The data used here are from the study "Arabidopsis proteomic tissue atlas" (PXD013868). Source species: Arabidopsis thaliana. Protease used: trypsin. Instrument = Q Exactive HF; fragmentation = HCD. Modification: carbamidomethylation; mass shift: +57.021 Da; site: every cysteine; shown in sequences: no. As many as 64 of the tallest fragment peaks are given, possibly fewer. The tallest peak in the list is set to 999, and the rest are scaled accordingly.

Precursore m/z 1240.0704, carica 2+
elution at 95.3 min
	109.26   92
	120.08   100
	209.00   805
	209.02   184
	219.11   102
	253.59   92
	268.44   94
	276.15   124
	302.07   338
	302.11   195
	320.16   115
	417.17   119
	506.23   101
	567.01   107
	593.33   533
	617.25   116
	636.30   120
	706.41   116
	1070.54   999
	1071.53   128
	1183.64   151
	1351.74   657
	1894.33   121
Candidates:
#1 AFTADESSGM[+15.9949]DPAIGGSYLGFIEK [0.90]
Mods: oxidation on M10; Elemental formula: C109H163N25O39S; Matched intensity: 57%; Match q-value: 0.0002; Order not fixed by the main ion series: A1-F2, A4-D5, E6-D11, P12-A13, G15-Y18, G20-I22, E23-K24
Assignments:
F immonium 120.08
b2 219.11
y2 276.15
b3 320.16
b5 506.23
y5 593.33
b6-H2O 617.25
y6 706.41
y10 1070.54
y11 1183.64
y13 1351.74